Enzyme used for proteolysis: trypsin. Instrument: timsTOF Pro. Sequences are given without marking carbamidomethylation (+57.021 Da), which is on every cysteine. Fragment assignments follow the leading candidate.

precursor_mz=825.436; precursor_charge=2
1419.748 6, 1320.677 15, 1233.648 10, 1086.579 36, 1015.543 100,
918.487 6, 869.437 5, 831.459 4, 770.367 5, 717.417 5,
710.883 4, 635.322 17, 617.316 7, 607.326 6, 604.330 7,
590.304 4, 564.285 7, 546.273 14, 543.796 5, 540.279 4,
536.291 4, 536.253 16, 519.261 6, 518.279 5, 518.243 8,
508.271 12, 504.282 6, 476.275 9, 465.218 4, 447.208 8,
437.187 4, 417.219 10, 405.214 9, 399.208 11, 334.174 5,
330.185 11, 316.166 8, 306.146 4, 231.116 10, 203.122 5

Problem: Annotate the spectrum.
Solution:
* 476.275 = y(4)
* 604.330 = y(5) +Q
* 717.417 = y(6) +L
* 831.459 = y(7) +N
* 918.487 = y(8) +S
* 1015.543 = y(9) +P
* 508.271 = y(9)++
* 1086.579 = y(10) +A
* 543.796 = y(10)++
* 1233.648 = y(11) +F
* 1320.677 = y(12) +S
* 1419.748 = y(13) +V
* 231.116 = b(2) +MV
* 330.185 = b(3) +V
* 417.219 = b(4) +S
* 564.285 = b(5) +F
* 635.322 = b(6) +A
* 399.208 = b(4)-H2O
* 546.273 = b(5)-H2O
* 203.122 = a(2)
* 536.291 = a(5)
* 607.326 = a(6)
* 306.146 = internal-SFA
* 316.166 = internal-FAP
* 334.174 = internal-VSF
* 405.214 = internal-VSFA
* 540.279 = internal-PSNLQ

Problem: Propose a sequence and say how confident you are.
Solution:
- MVVSFAPSNLQTEVK 0.99

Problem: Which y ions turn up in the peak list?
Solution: y4, y5, y6, y7, y8, y9, y10, y11, y12 and y13.

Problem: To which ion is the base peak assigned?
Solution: Assignment for m/z 1015.543: y(9), i.e. the last 9 residues (PSNLQTEVK), charge 1+.

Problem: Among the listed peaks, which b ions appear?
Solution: b2, b3, b4, b5 and b6.